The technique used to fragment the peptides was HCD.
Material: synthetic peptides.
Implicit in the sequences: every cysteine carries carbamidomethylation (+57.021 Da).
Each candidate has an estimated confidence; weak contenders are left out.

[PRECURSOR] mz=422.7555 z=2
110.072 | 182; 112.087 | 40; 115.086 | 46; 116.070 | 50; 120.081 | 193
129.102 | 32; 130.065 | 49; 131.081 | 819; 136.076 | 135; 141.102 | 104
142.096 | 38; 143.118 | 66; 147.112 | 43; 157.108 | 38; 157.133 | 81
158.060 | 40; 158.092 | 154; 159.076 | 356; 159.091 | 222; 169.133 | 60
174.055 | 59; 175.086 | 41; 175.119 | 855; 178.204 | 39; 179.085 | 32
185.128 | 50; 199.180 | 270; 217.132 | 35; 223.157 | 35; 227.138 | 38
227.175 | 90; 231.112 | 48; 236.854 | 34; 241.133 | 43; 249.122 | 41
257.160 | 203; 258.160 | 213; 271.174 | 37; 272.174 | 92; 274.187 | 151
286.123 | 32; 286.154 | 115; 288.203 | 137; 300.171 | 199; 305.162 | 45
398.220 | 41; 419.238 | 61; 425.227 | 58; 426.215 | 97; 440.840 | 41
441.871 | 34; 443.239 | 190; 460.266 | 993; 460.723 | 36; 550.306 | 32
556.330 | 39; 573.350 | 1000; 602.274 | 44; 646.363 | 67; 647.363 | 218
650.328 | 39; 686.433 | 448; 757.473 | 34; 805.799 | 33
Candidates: {"SAIIWVR": "secure"}
Modifications: none | Chemical formula: C40H65N11O9 | Cleavages seen: 6 of 6 | Precursor neutral mass: 843.496 Da
Identified fragments:
110.072 | 182 unknown; 112.087 | 40 Imm-R-NH3; 115.086 | 46 unknown; 116.070 | 50 unknown; 120.081 | 193 unknown
129.102 | 32 unknown; 130.065 | 49 unknown; 131.081 | 819 a2; 136.076 | 135 unknown; 141.102 | 104 unknown
142.096 | 38 unknown; 143.118 | 66 unknown; 147.112 | 43 unknown; 157.108 | 38 y1-H2O; 157.133 | 81 int AI-CO
158.060 | 40 unknown; 158.092 | 154 y1-NH3; 159.076 | 356 b2; 159.091 | 222 Imm-W; 169.133 | 60 unknown
174.055 | 59 unknown; 175.086 | 41 unknown; 175.119 | 855 y1; 178.204 | 39 unknown; 179.085 | 32 unknown
185.128 | 50 int AI; 199.180 | 270 int II-CO; 217.132 | 35 unknown; 223.157 | 35 unknown; 227.138 | 38 unknown
227.175 | 90 int II; 231.112 | 48 unknown; 236.854 | 34 unknown; 241.133 | 43 unknown; 249.122 | 41 unknown
257.160 | 203 y2-NH3; 258.160 | 213 int WV-CO; 271.174 | 37 unknown; 272.174 | 92 int IW-CO; 274.187 | 151 y2
286.123 | 32 unknown; 286.154 | 115 int WV; 288.203 | 137 unknown; 300.171 | 199 int IW; 305.162 | 45 unknown
398.220 | 41 unknown; 419.238 | 61 unknown; 425.227 | 58 unknown; 426.215 | 97 unknown; 440.840 | 41 unknown
441.871 | 34 unknown; 443.239 | 190 y3-NH3; 460.266 | 993 y3; 460.723 | 36 unknown; 550.306 | 32 unknown
556.330 | 39 unknown; 573.350 | 1000 y4; 602.274 | 44 unknown; 646.363 | 67 unknown; 647.363 | 218 unknown
650.328 | 39 unknown; 686.433 | 448 y5; 757.473 | 34 y6; 805.799 | 33 unknown